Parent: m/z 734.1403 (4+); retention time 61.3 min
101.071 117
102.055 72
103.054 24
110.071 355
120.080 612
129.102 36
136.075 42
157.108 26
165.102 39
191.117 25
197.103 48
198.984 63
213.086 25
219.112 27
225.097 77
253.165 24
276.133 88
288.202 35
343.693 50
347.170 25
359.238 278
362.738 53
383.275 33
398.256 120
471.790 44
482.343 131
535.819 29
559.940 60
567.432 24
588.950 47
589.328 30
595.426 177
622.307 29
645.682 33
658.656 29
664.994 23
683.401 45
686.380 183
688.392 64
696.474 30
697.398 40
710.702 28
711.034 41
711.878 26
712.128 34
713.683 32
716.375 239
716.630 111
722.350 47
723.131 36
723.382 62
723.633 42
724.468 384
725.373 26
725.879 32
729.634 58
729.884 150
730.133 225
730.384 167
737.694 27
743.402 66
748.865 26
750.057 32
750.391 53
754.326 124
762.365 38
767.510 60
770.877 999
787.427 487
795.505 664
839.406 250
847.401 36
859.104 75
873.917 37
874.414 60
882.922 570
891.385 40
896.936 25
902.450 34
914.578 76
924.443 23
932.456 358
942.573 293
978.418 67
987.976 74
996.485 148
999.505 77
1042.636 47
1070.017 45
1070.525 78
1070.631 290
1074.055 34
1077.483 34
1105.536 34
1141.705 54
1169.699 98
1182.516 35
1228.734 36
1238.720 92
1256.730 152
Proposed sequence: RLLVLEAFQVSHPC(+57.02)RQPDTPTELRA - secure, 99%
Molecular formula: C128H209N39O38S | Monoisotopic mass: 2932.5341 Da | Mass error: -0.7 ppm | Protein match: Maleylacetoacetate isomerase (GSTZ1, O43708) | Taxon: Homo sapiens | Measured neutral mass: 2932.532 Da
Peaks accounted for:
immonium Q 101.071
immonium E 102.055
immonium H 110.071
immonium F 120.080
internal-AF-CO 191.117
internal-SH-CO 197.103
internal-PD 213.086
internal-AF 219.112
internal-SH 225.097
b2-NH3 253.165
internal-FQ 276.133
y6(2+) 343.693
internal-AFQ 347.170
y3 359.238
b6(2+) 362.738
b3 383.275
b7(2+) 398.256
b8(2+) 471.790
b4 482.343
b9(2+) 535.819
y14(3+) 559.940
a5 567.432
y15(3+) 588.950
y5 589.328
b5 595.426
b16(3+) 645.682
y6 686.380
b12-H2O(2+) 688.392
a6 696.474
b12(2+) 697.398
y18(3+) 713.683
b18(3+) 716.375
y12(2+) 722.350
b6 724.468
p-H2O(4+) 729.634
p-NH3(4+) 729.884
p-NH3(4+)+i 730.133
p-NH3(4+)+2i 730.384
b19(3+) 750.057
b19(3+)+i 750.391
internal-PC(+57.02)RQPD 754.326
y13-NH3(2+) 762.365
a7 767.510
y13(2+) 770.877
y7 787.427
b7 795.505
y14(2+) 839.406
b22(3+) 859.104
y15-H2O(2+) 873.917
y15-NH3(2+) 874.414
y15(2+) 882.922
y8 902.450
a8 914.578
y16(2+) 932.456
b8 942.573
y17-NH3(2+) 987.976
y17(2+) 996.485
y9 999.505
a9 1042.636
y18(2+) 1070.017
y18(2+)+i 1070.525
b9 1070.631
b18(2+) 1074.055
y19(2+) 1105.536
a10 1141.705
b10 1169.699
a11 1228.734
b11-H2O 1238.720
b11 1256.730

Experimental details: Material from Homo sapiens was analysed. Recorded for this sample: strain: HEK293; material: cells; method: SILAC labelling; fraction: 10. Fragmented by HCD.